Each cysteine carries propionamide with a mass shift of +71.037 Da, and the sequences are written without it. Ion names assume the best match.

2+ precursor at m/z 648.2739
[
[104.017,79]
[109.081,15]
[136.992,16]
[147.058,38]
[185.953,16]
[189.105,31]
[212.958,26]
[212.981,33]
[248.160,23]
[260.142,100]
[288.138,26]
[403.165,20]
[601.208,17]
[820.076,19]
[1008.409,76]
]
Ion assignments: 147.058 (a1) | 260.142 (a2) | 288.138 (b2) | 403.165 (b3) | 1008.409 (y9)
Best candidate: CLDENTEDASK
How sure: 0.60
Next best: other [0.40]

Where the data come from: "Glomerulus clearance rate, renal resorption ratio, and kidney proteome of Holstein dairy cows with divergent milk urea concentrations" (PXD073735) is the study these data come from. The material is from Bos taurus. The sample: strain: German Holstein; material: kidney cortex and medulla; medium: total mixed ration, 15% crude protein. Protease for the digest: trypsin. Instrument for these spectra: Q Exactive HF.